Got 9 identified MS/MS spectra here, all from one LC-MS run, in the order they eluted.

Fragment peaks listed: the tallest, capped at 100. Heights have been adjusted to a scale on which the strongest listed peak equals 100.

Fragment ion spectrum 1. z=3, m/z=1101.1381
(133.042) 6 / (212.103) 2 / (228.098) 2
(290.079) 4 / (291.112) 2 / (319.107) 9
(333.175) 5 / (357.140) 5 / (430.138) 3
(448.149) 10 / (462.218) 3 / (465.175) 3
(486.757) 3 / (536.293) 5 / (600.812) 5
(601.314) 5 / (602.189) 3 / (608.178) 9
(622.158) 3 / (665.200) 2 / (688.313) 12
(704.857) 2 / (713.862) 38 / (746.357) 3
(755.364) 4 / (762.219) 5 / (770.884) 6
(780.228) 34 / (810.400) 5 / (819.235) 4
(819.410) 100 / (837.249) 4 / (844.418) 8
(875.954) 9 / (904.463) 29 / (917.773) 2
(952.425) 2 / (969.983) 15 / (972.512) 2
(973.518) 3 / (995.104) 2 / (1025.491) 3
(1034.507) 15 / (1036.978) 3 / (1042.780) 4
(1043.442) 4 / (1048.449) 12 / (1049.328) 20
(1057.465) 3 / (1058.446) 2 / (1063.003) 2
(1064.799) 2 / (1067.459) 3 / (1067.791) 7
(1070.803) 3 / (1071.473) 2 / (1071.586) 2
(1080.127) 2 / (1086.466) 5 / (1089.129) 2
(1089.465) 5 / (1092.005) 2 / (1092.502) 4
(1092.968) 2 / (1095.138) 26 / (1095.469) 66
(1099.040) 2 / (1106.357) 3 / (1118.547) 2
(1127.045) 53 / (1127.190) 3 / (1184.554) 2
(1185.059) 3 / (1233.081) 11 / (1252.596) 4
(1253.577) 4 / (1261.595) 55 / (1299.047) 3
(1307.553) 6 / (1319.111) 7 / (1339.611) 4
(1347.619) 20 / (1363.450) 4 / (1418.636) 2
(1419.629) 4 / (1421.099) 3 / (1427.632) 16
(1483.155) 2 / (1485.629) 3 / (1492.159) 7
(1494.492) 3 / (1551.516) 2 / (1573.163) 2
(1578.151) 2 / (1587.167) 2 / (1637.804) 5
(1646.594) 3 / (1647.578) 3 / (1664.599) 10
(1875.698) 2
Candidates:
* TGC(cam)EC(cam)GDGPDGQEMGLPNPEEVKRPEEGEK (prob. 0.99)
Assigned peaks:
y3 333.175
y4 462.218
y6 688.313
y7 844.418
y8 972.512
y8^2 486.757
y9 1071.586
y9^2 536.293
y10^2 600.812
y12^2 713.862
y13^2 770.884
y14 1637.804
y14^2 819.410
y15^2 875.954
y16^2 904.463
y17^2 969.983
y18^2 1034.507
y20^2 1127.045
y21^2 1184.554
y22^2 1233.081
y23^2 1261.595
y24^2 1319.111
y25^2 1347.619
y26^2 1427.632
y27^2 1492.159
y27^3 995.104
y28^3 1048.449
y29^3 1067.459
b3 319.107
b4 448.149
b5 608.178
b6 665.200
b7 780.228
b8 837.249
b10 1049.328
b11 1106.357
b13 1363.450
b14 1494.492
b15 1551.516
b16 1664.599
b18 1875.698
b24^2 1307.553
b29^2 1578.151
y12-H2O^2 704.857
y14-H2O^2 810.400
y18-H2O^2 1025.491
y23-H2O^2 1252.596
y26-H2O^2 1418.636
y27-H2O^2 1483.155
b4-H2O 430.138
b7-H2O 762.219
b8-H2O 819.235
b16-H2O 1646.594
b16-NH3 1647.578
b24-NH3^2 1299.047
a3 291.112
parent-H2O^3 1095.138
parent-NH3^3 1095.469
internal PN 212.103
internal C(cam)E 290.079
immonium C(cam) 133.042
y10^2 isotope 601.314
y29^3 isotope 1067.791
y21^2 isotope 1185.059

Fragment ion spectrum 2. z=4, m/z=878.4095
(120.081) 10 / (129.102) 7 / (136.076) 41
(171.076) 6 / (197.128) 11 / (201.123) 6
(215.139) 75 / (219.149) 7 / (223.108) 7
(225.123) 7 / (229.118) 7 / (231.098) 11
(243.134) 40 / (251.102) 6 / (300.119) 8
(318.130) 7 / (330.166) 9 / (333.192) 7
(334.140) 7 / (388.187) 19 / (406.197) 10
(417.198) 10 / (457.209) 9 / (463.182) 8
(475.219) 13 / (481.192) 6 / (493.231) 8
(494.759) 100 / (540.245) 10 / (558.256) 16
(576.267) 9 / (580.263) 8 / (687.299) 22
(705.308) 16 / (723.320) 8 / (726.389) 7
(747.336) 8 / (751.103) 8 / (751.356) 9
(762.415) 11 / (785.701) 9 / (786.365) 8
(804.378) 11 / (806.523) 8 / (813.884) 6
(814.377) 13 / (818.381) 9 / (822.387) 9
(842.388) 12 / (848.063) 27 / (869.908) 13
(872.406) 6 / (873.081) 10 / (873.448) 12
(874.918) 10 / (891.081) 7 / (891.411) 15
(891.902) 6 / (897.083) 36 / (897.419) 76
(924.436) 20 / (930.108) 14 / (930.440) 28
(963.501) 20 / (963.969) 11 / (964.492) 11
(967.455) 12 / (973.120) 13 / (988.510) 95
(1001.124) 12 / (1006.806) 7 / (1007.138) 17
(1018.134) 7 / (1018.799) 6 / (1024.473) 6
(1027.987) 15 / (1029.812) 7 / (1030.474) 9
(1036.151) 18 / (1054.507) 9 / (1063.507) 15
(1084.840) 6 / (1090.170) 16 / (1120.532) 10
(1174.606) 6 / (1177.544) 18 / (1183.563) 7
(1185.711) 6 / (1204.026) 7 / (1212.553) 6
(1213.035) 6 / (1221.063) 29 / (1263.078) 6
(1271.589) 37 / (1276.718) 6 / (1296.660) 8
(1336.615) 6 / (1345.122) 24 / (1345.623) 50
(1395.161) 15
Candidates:
* EIYSTEVFTSNNAELQHEDESVPEATEKWK (prob. 0.99)
Assigned peaks:
y2 333.192
y6 762.415
y8 988.510
y8^2 494.759
y10 1174.606
y17^2 1027.987
y18^2 1063.507
y19^2 1120.532
y20^2 1177.544
y21^2 1221.063
y21^3 814.377
y22^3 848.063
y23^2 1345.122
y23^3 897.083
y24^3 930.108
y25^3 973.120
y26^3 1006.806
y28^3 1090.170
b2 243.134
b3 406.197
b4 493.231
b6 723.320
b7 822.387
b11 1271.589
y1-H2O 129.102
y7-H2O 873.448
y18-H2O^2 1054.507
y21-NH3^2 1212.553
y22-NH3^2 1263.078
y23-NH3^2 1336.615
b2-H2O 225.123
b3-H2O 388.187
b4-H2O 475.219
b5-H2O 576.267
b6-H2O 705.308
b7-H2O 804.378
b21-NH3^2 1204.026
a2 215.139
internal VP 197.128
internal EV-CO 201.123
internal YS-CO 223.108
internal EV 229.118
internal TE 231.098
internal YS 251.102
internal STE-H2O 300.119
internal STE 318.130
internal TEV 330.166
internal STEV 417.198
internal YSTE 481.192
immonium F 120.081
immonium Y 136.076
y23^3 isotope 897.419
y24^3 isotope 930.440
y26^3 isotope 1007.138
y23^2 isotope 1345.623

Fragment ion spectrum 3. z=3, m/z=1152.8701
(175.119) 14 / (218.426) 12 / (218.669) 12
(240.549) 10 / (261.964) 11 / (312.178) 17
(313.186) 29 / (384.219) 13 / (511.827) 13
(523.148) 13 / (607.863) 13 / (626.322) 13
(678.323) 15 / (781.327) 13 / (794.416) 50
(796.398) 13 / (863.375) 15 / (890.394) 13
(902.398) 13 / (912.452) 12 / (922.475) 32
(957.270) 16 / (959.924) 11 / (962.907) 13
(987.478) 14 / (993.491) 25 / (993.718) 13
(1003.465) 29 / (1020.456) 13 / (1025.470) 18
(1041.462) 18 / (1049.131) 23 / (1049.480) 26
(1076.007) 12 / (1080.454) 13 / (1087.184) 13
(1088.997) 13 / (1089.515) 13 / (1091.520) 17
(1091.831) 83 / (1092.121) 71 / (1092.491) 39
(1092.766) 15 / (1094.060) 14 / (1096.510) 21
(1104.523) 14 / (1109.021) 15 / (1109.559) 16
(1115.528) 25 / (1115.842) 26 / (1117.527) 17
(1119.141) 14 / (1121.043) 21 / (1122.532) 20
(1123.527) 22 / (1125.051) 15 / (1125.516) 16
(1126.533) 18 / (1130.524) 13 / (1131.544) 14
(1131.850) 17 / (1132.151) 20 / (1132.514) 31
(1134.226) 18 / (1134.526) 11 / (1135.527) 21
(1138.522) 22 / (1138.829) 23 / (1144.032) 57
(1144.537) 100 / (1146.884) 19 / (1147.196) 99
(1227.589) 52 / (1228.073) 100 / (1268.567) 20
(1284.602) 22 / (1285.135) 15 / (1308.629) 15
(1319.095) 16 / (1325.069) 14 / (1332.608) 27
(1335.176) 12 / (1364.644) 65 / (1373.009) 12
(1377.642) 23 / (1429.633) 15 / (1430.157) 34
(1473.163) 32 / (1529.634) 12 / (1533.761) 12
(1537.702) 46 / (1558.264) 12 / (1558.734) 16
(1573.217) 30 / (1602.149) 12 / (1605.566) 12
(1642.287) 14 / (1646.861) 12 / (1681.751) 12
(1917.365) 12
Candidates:
* LAQAQSMC(cam)LPIYREAC(cam)QEGEQAGAPAWQHR (prob. 0.90)
Assigned peaks:
y1 175.119
y2 312.178
y4 626.322
y6 794.416
y8 922.475
y9 993.491
y17^2 962.907
y21^2 1227.589
y24^2 1429.633
y25^2 1473.163
b3 313.186
b4 384.219
b8 890.394
b9 1003.465
b28^2 1573.217
y10-NH3 1104.523
parent-H2O^3 1146.884
parent-NH3^3 1147.196

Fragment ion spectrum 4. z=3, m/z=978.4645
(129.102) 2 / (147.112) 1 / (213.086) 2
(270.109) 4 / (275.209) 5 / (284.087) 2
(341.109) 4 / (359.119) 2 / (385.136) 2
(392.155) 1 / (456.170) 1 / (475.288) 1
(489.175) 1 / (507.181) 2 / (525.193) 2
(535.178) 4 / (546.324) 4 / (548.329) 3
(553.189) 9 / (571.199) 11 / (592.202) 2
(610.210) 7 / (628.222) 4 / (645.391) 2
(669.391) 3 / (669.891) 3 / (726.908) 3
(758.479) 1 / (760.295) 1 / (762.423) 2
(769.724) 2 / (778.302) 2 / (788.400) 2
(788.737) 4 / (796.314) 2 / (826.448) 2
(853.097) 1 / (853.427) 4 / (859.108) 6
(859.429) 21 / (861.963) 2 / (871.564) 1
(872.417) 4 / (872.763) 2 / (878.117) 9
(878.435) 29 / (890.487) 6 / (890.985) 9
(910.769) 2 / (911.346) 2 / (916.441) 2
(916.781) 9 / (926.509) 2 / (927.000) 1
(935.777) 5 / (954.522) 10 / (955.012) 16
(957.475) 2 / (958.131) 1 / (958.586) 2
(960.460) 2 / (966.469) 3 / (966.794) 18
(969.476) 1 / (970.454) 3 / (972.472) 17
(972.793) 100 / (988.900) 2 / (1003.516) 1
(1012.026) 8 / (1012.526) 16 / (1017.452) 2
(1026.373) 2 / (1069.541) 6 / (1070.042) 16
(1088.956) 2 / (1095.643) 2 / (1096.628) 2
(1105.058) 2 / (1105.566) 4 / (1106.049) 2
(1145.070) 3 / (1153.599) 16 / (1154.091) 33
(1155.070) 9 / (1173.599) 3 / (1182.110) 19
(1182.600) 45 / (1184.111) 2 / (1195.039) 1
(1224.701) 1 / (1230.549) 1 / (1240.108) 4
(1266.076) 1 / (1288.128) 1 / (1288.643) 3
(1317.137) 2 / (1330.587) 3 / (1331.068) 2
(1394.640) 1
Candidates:
* EGDGPDGPADDGAGAQADLEHSLLVAAEKK (prob. 0.99)
Assigned peaks:
y1 147.112
y2 275.209
y4 475.288
y5 546.324
y6 645.391
y7 758.479
y8 871.564
y9 958.586
y10 1095.643
y10^2 548.329
y11 1224.701
y12^2 669.391
y13^2 726.908
y14^2 762.423
y15^2 826.448
y16^2 861.963
y17^2 890.487
y19^2 954.522
y20^2 1012.026
y21^2 1069.541
y22^2 1105.058
y23^2 1153.599
y24^2 1182.110
y26^2 1288.128
y28^3 916.441
b4 359.119
b5 456.170
b6 571.199
b7 628.222
b9 796.314
b10 911.346
b11 1026.373
y1-H2O 129.102
y20-NH3^2 1003.516
y23-NH3^2 1145.070
y24-NH3^2 1173.599
b3-H2O 284.087
b4-H2O 341.109
b6-H2O 553.189
b7-H2O 610.210
b9-H2O 778.302
parent-H2O^3 972.472
parent-NH3^3 972.793
internal PD 213.086
internal DGP 270.109
internal DGPD 385.136
y12^2 isotope 669.891
y17^2 isotope 890.985
y20^2 isotope 1012.526
y21^2 isotope 1070.042
y22^2 isotope 1105.566
y23^2 isotope 1154.091

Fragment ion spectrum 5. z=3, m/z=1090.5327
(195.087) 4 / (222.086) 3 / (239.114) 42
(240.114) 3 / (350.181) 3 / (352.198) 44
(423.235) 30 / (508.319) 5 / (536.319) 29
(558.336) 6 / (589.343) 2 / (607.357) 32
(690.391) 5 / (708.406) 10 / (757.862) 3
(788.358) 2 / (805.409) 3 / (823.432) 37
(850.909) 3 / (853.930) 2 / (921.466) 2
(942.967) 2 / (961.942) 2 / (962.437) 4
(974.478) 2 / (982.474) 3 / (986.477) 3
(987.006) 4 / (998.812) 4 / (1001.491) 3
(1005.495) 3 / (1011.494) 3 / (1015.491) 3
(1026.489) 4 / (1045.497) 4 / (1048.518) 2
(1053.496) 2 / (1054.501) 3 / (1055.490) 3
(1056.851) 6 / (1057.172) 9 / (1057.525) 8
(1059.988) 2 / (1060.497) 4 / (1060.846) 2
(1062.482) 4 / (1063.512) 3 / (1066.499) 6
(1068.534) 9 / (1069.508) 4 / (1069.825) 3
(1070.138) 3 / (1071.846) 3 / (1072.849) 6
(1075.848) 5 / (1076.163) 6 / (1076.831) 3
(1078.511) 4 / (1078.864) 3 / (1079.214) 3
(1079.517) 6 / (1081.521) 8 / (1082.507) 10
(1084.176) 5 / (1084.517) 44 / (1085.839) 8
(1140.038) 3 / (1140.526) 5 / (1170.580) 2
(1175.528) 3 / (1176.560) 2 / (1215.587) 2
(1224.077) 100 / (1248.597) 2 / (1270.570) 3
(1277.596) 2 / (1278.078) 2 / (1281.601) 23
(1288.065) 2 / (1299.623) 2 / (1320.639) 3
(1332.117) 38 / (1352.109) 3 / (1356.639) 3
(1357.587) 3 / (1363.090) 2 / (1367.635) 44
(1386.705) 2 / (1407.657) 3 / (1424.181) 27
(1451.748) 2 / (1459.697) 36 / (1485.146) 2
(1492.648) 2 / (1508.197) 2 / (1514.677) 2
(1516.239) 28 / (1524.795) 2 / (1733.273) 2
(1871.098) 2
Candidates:
* THLALATDPAFC(cam)SALGEREQGLEEDVVGQR (prob. 0.90)
Assigned peaks:
y5 558.336
y15^2 850.909
y17^2 942.967
y18^2 986.477
y19^2 1066.499
y20^2 1140.038
y22^2 1224.077
y23^2 1281.601
y24^2 1332.117
y25^2 1367.635
y26^2 1424.181
y27^2 1459.697
y28^2 1516.239
y29^3 1056.851
b2 239.114
b3 352.198
b4 423.235
b5 536.319
b6 607.357
b7 708.406
b8 823.432
b25^2 1356.639
y22-NH3^2 1215.587
b6-H2O 589.343
b7-H2O 690.391
b8-H2O 805.409
parent-H2O^3 1084.517

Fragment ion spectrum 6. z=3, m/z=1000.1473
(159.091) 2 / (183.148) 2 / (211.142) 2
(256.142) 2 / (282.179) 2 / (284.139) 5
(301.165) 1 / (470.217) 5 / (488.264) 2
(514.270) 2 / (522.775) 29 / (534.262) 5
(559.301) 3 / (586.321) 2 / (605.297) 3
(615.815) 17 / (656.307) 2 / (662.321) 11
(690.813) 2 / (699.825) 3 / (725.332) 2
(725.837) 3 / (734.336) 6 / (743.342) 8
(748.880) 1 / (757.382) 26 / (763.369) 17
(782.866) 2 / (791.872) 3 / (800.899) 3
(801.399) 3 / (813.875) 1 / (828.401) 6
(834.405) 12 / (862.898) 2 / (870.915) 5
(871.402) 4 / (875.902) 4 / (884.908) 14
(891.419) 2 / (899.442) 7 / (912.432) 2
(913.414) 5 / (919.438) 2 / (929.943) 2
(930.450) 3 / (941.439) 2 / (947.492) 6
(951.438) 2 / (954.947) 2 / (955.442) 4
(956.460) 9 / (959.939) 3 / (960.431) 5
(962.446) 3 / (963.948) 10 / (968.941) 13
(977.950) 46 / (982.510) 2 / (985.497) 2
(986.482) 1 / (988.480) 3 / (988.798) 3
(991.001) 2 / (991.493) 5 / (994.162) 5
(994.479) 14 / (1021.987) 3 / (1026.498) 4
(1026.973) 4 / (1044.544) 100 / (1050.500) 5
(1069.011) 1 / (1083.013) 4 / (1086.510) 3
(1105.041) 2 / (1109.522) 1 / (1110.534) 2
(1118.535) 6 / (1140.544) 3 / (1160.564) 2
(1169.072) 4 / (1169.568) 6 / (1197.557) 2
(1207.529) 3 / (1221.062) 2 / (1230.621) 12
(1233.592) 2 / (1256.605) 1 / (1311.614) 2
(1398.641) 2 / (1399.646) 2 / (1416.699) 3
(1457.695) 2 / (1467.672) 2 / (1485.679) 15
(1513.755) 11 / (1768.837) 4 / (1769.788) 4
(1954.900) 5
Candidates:
* MRLSAGPDAGPSGNSSPWWPLATGAGNTSR (prob. 0.99)
Assigned peaks:
y5 534.262
y6 605.297
y7 662.321
y8 763.369
y9 834.405
y10 947.492
y11 1044.544
y11^2 522.775
y12 1230.621
y12^2 615.815
y13 1416.699
y14 1513.755
y14^2 757.382
y15^2 800.899
y18^2 929.943
y20^2 1021.987
y21^2 1050.500
b4 488.264
b5 559.301
b8 828.401
b9 899.442
b10 956.460
b12 1140.544
b13 1197.557
b14 1311.614
b14^2 656.307
b15 1398.641
b15^2 699.825
b16 1485.679
b16^2 743.342
b17^2 791.872
b18^2 884.908
b19 1954.900
b19^2 977.950
b21^2 1083.013
b22^2 1118.535
b23^2 1169.072
b10-NH3^2 470.217
b15-H2O^2 690.813
b16-H2O 1467.672
b16-H2O^2 734.336
b17-H2O^2 782.866
b18-H2O^2 875.902
b19-H2O^2 968.941
b22-H2O^2 1109.522
a13 1169.568
parent-NH3^3 994.479
internal PL-CO 183.148
internal PL 211.142
internal PW-CO 256.142
internal PLA 282.179
internal PW 284.139
immonium W 159.091
y15^2 isotope 801.399
y18^2 isotope 930.450
b15 isotope 1399.646

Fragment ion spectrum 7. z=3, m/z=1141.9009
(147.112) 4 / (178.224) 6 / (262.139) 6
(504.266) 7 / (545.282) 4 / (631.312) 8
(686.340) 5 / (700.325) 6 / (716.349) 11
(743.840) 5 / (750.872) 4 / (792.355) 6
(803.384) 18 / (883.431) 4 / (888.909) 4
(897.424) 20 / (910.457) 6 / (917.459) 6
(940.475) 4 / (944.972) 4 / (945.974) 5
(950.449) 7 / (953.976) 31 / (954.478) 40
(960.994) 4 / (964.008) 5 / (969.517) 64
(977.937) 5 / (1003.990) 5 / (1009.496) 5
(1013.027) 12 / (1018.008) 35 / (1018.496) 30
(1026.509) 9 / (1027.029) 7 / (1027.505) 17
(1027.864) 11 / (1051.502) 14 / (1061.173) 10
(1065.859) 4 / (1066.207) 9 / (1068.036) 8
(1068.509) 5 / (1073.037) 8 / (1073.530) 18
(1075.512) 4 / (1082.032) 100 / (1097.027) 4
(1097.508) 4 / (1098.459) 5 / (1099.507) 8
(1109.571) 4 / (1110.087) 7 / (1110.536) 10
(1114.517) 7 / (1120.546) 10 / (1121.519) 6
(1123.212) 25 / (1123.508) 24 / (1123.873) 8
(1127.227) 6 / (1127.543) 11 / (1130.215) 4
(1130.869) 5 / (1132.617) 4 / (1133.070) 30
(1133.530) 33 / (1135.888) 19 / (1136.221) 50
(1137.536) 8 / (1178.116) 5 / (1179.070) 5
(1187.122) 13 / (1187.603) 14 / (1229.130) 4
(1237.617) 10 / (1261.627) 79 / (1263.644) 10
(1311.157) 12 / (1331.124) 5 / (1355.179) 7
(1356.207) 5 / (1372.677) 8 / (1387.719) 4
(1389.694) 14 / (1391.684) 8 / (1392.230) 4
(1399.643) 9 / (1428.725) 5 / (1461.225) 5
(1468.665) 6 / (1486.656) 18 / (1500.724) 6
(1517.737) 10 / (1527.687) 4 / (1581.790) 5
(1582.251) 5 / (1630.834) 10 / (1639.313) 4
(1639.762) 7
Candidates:
* VEDGLEMC(cam)HKSISPPLIQQPITFSPDEIDK (prob. 0.90)
Assigned peaks:
y1 147.112
y2 262.139
y4 504.266
y6 716.349
y7 803.384
y8 950.449
y9 1051.502
y11 1261.627
y11^2 631.312
y12 1389.694
y13 1517.737
y14 1630.834
y17^2 969.517
y18^2 1013.027
y28^3 1065.859
b12 1399.643
b12^2 700.325
b13 1486.656
b13^2 743.840
b14^2 792.355
b16^2 897.424
b17^2 953.976
b18^2 1018.008
b19^2 1082.032
b21^2 1187.122
b22^2 1237.617
b23^2 1311.157
b28^2 1581.790
b29^2 1639.313
y12-NH3 1372.677
y12-H2O^2 686.340
y13-NH3 1500.724
y13-NH3^2 750.872
y17-NH3^2 960.994
b13-H2O 1468.665
b16-NH3^2 888.909
b17-H2O^2 944.972
b18-NH3^2 1009.496
b19-H2O^2 1073.037
b19-NH3^2 1073.530
b21-H2O^2 1178.116
b22-NH3^2 1229.130
parent-H2O^3 1135.888
parent-NH3^3 1136.221
b17^2 isotope 954.478

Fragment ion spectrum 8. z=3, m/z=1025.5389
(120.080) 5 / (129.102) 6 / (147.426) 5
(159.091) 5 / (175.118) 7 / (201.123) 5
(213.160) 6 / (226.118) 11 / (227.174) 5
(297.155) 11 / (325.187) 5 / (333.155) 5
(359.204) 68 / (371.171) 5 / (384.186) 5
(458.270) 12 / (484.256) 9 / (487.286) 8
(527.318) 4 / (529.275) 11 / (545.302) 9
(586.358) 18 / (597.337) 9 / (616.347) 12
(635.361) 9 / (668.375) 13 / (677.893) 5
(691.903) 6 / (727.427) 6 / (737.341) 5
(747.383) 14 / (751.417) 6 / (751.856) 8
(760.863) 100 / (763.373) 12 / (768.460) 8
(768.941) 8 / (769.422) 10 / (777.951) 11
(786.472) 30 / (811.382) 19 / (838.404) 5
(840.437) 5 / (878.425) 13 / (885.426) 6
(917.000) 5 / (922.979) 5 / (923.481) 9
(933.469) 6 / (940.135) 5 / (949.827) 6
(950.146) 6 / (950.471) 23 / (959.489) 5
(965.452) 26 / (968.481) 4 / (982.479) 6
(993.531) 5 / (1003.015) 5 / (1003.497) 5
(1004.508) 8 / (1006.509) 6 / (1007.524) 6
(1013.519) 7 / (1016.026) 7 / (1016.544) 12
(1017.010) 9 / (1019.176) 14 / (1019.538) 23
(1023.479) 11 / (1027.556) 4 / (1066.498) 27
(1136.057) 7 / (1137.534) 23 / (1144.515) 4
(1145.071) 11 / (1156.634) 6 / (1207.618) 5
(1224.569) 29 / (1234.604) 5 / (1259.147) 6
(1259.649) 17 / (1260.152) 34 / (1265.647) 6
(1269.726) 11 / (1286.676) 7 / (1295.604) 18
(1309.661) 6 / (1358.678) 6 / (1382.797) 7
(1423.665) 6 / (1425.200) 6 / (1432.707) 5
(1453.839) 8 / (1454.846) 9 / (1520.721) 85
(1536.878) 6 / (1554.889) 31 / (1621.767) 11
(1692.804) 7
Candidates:
* SKSALVSLPSWLLATPQASATSMMASVPSR (prob. 0.99)
Assigned peaks:
y1 175.118
y3 359.204
y4 458.270
y5 545.302
y6 616.347
y7 747.383
y8 878.425
y9 965.452
y10 1066.498
y11 1137.534
y12 1224.569
y13 1295.604
y14 1423.665
y15 1520.721
y15^2 760.863
y16 1621.767
y16^2 811.382
y17 1692.804
y22^2 1145.071
b5 487.286
b6 586.358
b8 786.472
b11 1156.634
b12 1269.726
b12^2 635.361
b13 1382.797
b13^2 691.903
b14 1453.839
b14^2 727.427
b15 1554.889
b15^2 777.951
b25^2 1265.647
y15-H2O^2 751.856
y17-NH3^2 838.404
y22-H2O^2 1136.057
b8-H2O 768.460
b15-H2O 1536.878
b15-H2O^2 768.941
b15-NH3^2 769.422
parent-H2O^3 1019.538
internal SL 201.123
internal LV 213.160
internal PQ 226.118
internal LL 227.174
internal PQA 297.155
internal PSW 371.171
internal PQAS 384.186
internal LPSW 484.256
internal PSWLL 597.337
internal PSWLLA 668.375
immonium W 159.091
b14 isotope 1454.846

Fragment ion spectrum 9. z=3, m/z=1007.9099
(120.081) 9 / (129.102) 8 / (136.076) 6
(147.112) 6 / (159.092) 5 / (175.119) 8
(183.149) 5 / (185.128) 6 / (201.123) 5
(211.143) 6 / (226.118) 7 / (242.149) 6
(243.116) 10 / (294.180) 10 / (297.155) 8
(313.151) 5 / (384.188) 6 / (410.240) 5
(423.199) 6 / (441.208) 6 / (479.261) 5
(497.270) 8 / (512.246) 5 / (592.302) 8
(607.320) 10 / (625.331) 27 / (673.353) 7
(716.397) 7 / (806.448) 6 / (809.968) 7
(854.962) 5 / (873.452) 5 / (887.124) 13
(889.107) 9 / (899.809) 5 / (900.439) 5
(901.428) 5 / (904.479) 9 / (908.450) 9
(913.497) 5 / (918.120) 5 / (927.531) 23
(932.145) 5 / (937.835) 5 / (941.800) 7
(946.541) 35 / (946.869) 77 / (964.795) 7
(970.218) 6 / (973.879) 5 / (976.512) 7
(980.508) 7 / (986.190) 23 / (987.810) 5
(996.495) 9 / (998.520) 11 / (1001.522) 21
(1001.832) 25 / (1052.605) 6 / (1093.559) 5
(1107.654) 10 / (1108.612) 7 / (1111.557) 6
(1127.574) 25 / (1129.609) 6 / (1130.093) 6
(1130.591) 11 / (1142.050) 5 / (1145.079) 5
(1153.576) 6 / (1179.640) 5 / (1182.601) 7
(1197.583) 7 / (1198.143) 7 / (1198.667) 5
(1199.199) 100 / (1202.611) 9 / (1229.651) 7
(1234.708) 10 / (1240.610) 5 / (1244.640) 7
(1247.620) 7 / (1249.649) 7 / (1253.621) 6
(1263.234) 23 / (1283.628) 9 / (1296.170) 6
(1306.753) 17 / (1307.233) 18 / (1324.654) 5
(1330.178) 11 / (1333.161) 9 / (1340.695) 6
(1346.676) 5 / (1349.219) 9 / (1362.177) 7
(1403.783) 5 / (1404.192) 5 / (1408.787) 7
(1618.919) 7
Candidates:
* LAGPASGAPSPLLASLPLPTRPLQPPLDFK (prob. 0.90)
Assigned peaks:
y1 147.112
y2 294.180
y6 716.397
y12 1408.787
y14 1618.919
y14^2 809.968
y22^2 1199.199
y23^2 1234.708
y24^2 1263.234
y25^2 1306.753
y27^3 927.531
y29^3 970.218
b2 185.128
b3 242.149
b5 410.240
b6 497.270
b8 625.331
b16 1403.783
y1-H2O 129.102
b6-H2O 479.261
b8-H2O 607.320
internal AGP 226.118
internal AGPA 297.155
internal GPAS 313.151
internal PASGA 384.188
immonium F 120.081

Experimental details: Experimental condition: run type: standard. The technique used to fragment the peptides was HCD. Sample: chemically synthesised peptides.